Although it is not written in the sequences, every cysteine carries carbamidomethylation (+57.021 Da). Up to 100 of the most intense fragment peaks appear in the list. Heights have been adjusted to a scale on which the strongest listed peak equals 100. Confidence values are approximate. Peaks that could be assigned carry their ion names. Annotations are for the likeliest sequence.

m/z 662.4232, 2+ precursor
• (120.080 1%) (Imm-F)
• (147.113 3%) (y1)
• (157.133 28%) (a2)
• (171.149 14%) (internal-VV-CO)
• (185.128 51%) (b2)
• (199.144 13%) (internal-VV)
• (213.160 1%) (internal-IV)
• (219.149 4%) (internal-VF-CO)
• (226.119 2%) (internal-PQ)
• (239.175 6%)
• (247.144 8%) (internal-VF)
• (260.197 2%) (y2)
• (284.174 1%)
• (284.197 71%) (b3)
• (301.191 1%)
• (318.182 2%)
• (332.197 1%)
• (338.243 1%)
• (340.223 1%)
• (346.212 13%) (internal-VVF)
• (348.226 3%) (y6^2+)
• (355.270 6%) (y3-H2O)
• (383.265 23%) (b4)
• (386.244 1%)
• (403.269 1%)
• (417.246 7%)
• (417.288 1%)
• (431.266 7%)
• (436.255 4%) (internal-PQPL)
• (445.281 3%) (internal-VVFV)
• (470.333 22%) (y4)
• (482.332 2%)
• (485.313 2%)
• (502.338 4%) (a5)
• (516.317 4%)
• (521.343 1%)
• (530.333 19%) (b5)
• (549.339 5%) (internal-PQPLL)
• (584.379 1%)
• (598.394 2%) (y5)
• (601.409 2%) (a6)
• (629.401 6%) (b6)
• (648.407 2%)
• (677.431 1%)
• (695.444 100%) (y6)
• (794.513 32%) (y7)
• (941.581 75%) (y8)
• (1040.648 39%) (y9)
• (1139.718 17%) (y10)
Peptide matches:
1. AIVVFVPQPLLK - 0.99
Chemical formula: C66H110N14O14; Calculated monoisotopic mass: 1322.8326 Da; Mass error: -0.6 ppm; Intensity explained: 93%; Bond coverage: 9 of 11; Protein: Small ribosomal subunit protein eS7 (rps7, Q10101); Protein positions: 59-70; Observed mass: 1322.832 Da; Order not shown by the fragments: A1-I2, P9-L10

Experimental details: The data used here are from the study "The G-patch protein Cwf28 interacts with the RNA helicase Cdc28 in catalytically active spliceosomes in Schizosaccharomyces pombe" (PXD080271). Sample: Schizosaccharomyces pombe. Recorded for this sample: strain: h- cwf28-TAP::KanMX4; genotype: Cwf28 C-terminally TAP-tagged; material: tandem affinity purification eluate from cells; treatment: bait: Cwf28-TAP; medium: YE + 5S, 32 °C; extract: tandem affinity purification, tryptic digest. Cleaved with trypsin. The peptide ions were fragmented by HCD; the mass spectrometer was LTQ Orbitrap Elite.